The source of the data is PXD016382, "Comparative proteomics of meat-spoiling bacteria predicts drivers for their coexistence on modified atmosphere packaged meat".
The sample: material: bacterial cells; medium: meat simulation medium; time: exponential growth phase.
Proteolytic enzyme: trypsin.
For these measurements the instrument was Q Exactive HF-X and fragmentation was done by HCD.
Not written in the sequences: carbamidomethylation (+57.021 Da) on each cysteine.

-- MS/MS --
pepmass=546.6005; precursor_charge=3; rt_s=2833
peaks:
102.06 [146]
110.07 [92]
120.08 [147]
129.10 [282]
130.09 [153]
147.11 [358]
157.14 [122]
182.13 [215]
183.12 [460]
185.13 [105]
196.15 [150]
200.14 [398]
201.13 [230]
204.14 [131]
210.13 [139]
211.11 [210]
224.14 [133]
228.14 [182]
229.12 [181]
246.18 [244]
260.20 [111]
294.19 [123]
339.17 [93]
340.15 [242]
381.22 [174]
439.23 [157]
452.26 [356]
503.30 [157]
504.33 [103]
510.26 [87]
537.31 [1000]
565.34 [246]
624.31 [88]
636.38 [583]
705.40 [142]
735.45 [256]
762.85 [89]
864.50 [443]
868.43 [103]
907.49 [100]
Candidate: INENMHIYDFDVK
Reliability: 90%
PTMs: none; Chemical formula: C73H108N18O23S; Intensity explained: 27%; Bonds covered: 4 of 12; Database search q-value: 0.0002; Organism: Brochothrix thermosphacta; Residues the ladder does not order: E3-D11
Peak labels: 110.07 imm. H, 120.08 imm. F, 130.09 y1-NH3, 147.11 y1, 200.14 a2, 210.13 b2-H2O, 211.11 b2-NH3, 228.14 b2, 246.18 y2, 339.17 b3-H2O, 340.15 b3-NH3, 762.85 y12^2+